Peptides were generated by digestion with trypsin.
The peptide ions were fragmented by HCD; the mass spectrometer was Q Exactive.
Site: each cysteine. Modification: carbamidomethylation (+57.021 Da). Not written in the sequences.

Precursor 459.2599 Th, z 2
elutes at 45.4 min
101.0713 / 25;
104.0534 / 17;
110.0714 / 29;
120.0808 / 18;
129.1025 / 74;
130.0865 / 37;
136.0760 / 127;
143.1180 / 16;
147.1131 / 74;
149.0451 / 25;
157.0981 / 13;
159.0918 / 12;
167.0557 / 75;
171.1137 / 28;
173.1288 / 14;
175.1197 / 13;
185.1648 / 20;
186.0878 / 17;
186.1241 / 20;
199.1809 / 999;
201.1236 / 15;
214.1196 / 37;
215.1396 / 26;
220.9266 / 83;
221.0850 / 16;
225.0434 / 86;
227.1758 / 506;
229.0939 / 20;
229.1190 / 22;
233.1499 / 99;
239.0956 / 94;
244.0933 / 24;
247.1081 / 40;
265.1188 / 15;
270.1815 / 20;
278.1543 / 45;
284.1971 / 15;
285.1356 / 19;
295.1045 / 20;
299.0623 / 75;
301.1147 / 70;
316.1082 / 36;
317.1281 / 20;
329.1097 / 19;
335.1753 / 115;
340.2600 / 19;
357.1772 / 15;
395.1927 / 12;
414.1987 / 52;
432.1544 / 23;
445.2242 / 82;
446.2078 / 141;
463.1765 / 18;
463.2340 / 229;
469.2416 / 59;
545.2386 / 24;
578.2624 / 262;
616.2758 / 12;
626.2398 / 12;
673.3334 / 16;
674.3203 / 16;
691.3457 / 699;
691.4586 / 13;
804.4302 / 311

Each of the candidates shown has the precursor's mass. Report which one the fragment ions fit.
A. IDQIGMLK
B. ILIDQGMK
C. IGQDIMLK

Answer: B

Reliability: 0.99
Ions assigned:
* 101.07 = immonium Q
* 104.05 = immonium M
* 129.10 = y1-H2O
* 130.09 = y1-NH3
* 147.11 = y1
* 186.09 = internal-QG
* 199.18 = a2
* 201.12 = internal-ID-CO
* 227.18 = b2
* 229.12 = internal-ID
* 244.09 = internal-DQ
* 278.15 = y2
* 301.11 = internal-DQG
* 317.13 = internal-QGM
* 335.18 = y3
* 340.26 = b3
* 357.18 = internal-IDQ
* 414.20 = internal-IDQG
* 432.15 = internal-DQGM
* 445.22 = y4-H2O
* 446.21 = y4-NH3
* 463.23 = y4
* 578.26 = y5
* 673.33 = y6-H2O
* 674.32 = y6-NH3
* 691.35 = y6
* 804.43 = y7